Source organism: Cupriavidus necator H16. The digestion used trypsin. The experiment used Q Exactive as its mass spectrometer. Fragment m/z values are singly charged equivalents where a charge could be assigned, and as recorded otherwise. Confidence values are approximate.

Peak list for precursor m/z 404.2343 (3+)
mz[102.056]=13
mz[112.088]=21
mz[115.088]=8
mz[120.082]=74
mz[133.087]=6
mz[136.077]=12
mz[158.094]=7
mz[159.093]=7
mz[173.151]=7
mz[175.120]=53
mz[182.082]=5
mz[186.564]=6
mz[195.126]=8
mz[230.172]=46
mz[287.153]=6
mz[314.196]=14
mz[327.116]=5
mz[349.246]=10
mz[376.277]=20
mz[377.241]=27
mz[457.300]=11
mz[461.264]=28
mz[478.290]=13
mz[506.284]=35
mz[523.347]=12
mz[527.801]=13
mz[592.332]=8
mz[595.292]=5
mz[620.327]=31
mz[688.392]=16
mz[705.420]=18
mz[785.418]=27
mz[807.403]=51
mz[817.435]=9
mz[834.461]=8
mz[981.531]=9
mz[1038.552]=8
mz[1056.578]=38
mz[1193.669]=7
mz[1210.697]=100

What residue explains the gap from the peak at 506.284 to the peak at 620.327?
Here the gap is 114.043, a match for asparagine (N) with its residue mass of 114.043.

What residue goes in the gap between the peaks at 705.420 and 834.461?
Measured gap 129.041 versus residue mass 129.043: a match to glutamate (E).

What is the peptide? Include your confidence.
  [TMT6plex]-FENIFRR	99%

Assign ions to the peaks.
175.12 (y1), 478.29 (y3), 705.42 (y5), 834.46 (y6), 377.24 (b1), 506.28 (b2), 620.33 (b3), 158.09 (y1-17), 314.20 (y2-17), 461.26 (y3-17), 688.39 (y5-17), 817.44 (y6-17), 349.25 (a1), 592.33 (a3), 1210.70 (p), 102.06 (imm(E)), 112.09 (imm(R-17)), 120.08 (imm(F)), 230.17 (cleaved tag)

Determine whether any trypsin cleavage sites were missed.
1: after R6.

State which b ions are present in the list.
b1, b2 and b3.

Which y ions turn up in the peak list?
y1, y3, y5 and y6.

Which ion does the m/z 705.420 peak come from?
m/z 705.420 represents y5, namely the last 5 residues (NIFRR), charge 1+.